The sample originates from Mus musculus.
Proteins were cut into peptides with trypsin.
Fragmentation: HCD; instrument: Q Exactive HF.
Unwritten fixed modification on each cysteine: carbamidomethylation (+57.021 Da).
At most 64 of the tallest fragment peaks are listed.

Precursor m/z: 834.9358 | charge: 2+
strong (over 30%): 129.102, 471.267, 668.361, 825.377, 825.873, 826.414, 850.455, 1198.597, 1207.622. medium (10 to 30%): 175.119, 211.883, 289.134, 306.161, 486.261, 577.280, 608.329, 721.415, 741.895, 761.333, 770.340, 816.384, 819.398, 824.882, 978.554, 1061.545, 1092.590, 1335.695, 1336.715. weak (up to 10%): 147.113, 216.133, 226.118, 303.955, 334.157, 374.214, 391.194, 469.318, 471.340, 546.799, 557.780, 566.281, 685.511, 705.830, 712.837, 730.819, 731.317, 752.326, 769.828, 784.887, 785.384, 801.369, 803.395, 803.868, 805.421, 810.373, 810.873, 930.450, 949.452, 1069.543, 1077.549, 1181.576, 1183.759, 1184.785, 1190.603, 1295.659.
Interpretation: WFKDNKELHPGAAR
Confidence: high, 99%
Modified residues: none; Monoisotopic mass: 1667.8532 Da; Error: +2.3 ppm; Explained intensity: 57%; Protein match: Titin (Ttn, A2ASS6); Location: 5689-5702; Observed mass: 1667.857 Da; Order taken from the database: G11-A13
Peaks accounted for: y1 = 175.12; y4 = 374.21; y5 = 471.27; y6 = 608.33; y7 = 721.42; y8 = 850.46; y9 = 978.55; y10 = 1092.59; y10(2+) = 546.80; y11 = 1207.62; y12 = 1335.70; y12(2+) = 668.36; y13(2+) = 741.90; b2 = 334.16; b4 = 577.28; b8 = 1061.55; b9 = 1198.60; b10 = 1295.66; y11-NH3 = 1190.60; b7-H2O = 930.45; b9-NH3 = 1181.58; a2 = 306.16; parent-NH3(2+) = 826.41; PGA internal = 226.12